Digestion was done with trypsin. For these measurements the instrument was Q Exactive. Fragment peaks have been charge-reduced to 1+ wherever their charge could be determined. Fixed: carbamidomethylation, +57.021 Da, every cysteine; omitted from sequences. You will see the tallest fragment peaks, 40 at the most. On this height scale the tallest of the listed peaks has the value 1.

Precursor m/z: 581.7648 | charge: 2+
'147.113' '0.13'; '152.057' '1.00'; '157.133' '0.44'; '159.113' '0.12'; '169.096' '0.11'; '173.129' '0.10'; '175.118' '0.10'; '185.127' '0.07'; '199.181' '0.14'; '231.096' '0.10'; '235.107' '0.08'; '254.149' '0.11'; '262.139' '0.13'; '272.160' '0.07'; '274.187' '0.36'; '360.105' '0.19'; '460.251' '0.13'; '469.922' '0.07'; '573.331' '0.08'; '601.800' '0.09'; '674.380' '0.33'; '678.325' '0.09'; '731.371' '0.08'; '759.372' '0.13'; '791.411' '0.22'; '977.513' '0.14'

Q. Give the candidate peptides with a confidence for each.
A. [+42.0106]-SDDETLADVR
Match confidence: secure, 99%

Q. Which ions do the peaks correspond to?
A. {"175.12": "y_1", "274.19": "y_2", "360.11": "b_3", "460.25": "y_4", "573.33": "y_5", "674.38": "y_6"}